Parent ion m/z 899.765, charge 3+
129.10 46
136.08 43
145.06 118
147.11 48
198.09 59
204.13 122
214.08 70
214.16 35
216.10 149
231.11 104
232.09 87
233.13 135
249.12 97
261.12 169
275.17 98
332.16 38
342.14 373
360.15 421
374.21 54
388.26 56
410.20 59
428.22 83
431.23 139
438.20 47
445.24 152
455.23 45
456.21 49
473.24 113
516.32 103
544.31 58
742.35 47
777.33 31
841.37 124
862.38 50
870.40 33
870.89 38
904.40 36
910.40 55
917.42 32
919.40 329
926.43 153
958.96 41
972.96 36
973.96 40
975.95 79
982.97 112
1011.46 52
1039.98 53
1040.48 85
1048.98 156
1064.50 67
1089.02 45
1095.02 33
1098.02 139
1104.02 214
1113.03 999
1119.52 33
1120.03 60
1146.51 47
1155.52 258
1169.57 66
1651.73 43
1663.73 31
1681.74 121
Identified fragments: 1113.03 = y21(2+), 360.15 = b4, 342.14 = b4-H2O, 1104.02 = y21-H2O(2+), 261.12 = int PY, 926.43 = y18(2+), 445.24 = a5, 216.10 = int SQ, 431.23 = int PYIG, 233.13 = int PY-CO, 841.37 = y16(2+), 204.13 = y2, 1681.74 = y16, 145.06 = b2, 473.24 = b5, 982.97 = y19(2+), 275.17 = y3, 232.09 = b3, 214.08 = b3-H2O, 1064.50 = y20(2+), 1169.57 = y22(2+), 198.09 = int SQ-H2O, 544.31 = int PYIGL, 388.26 = y4, 374.21 = int IPY, 862.38 = y8, 456.21 = b5-NH3, 147.11 = y1, 129.10 = y1-H2O, 455.23 = b5-H2O, 136.08 = immonium Y, 973.96 = y19-H2O(2+), 332.16 = a4, 917.42 = y18-H2O(2+), 1663.73 = y16-H2O
Candidate peptides:
1. SGSQIPYIGLPVSSSAYQAYSDIAGK plus a potassium ion in place of a proton (+37.956 Da), site not determined - 45%
2. SGSQIPYLGLPVSSSAYQAYSDIAGK and a potassium ion in place of a proton (+37.956 Da), position not fixed by the fragments - 45%
Mass alone cannot separate the I and L versions.
Neutral mass: 2696.273 Da

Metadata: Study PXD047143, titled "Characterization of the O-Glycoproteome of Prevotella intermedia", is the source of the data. Source organism: Prevotella intermedia ATCC 25611 = DSM 20706. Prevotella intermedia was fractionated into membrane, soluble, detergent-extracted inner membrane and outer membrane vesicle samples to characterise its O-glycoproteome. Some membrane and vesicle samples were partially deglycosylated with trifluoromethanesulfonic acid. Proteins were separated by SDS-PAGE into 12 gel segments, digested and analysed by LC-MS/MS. Sample details: strain: ATCC 25611. Protease: trypsin. Source instrument: Orbitrap Fusion Lumos.